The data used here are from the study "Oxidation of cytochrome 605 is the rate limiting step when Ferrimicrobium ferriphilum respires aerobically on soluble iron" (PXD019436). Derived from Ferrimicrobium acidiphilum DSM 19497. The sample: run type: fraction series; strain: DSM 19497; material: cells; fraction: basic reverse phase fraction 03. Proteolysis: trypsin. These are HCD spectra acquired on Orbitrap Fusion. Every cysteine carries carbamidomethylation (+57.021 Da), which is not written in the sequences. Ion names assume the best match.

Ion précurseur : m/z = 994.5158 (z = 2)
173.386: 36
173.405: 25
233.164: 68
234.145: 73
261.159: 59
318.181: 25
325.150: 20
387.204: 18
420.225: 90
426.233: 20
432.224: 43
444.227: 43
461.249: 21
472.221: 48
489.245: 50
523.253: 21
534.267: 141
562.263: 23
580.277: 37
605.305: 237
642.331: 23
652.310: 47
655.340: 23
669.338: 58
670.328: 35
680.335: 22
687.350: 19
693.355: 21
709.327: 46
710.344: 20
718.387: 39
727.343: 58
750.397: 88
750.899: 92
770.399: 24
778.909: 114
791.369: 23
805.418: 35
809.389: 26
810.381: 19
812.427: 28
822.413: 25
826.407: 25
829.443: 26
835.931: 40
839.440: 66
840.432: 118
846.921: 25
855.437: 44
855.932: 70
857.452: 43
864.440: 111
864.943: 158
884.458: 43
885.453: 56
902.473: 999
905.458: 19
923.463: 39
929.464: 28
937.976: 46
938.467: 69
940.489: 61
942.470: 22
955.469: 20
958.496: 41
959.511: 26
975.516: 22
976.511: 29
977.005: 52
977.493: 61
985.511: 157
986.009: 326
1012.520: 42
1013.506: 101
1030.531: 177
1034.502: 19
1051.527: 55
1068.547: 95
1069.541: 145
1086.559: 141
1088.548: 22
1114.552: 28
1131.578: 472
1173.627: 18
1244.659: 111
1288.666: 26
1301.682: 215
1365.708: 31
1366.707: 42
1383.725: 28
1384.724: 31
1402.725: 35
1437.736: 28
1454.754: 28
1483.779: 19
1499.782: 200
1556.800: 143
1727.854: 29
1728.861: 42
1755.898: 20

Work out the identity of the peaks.
234.145 is y(2), 420.225 is y(3), 534.267 is y(4), 605.305 is y(5), 718.387 is y(6), 805.418 is y(7), 902.473 is y(8), 1030.531 is y(9), 1131.578 is y(10), 1244.659 is y(11), 1301.682 is y(12), 1402.725 is y(13), 1499.782 is y(14), 750.397 is y(14)^2, 1556.800 is y(15), 778.909 is y(15)^2, 835.931 is y(16)^2, 1727.854 is y(17), 864.440 is y(17)^2, 937.976 is y(18)^2, 261.159 is b(2), 318.181 is b(3), 432.224 is b(4), 489.245 is b(5), 687.350 is b(7), 857.452 is b(9), 958.496 is b(10), 1086.559 is b(11), 1383.725 is b(14), 1454.754 is b(15), 884.458 is y(8)-18, 885.453 is y(8)-17, 1012.520 is y(9)-18, 1013.506 is y(9)-17, 1114.552 is y(10)-17, 1384.724 is y(13)-18, 693.355 is y(13)-17^2, 770.399 is y(15)-17^2, 855.437 is y(17)-18^2, 855.932 is y(17)-17^2, 929.464 is y(18)-17^2, 472.221 is b(5)-17, 669.338 is b(7)-18, 727.343 is b(8)-17, 839.440 is b(9)-18, 840.432 is b(9)-17, 940.489 is b(10)-18, 1068.547 is b(11)-18, 1069.541 is b(11)-17, 1365.708 is b(14)-18, 1366.707 is b(14)-17, 1437.736 is b(15)-17, 233.164 is a(2), 461.249 is a(5), 985.511 is prec-18^2, 986.009 is prec-17^2, 426.233 is int QPSI, 750.899 is y(14)^2 M+1, 864.943 is y(17)^2 M+1, 1728.861 is y(17) M+1

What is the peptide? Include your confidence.
LFGNGPTGLTQPSIANWSK [confident, 99%]

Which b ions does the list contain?
b2, b3, b4, b5, b7, b9, b10, b11, b14 and b15.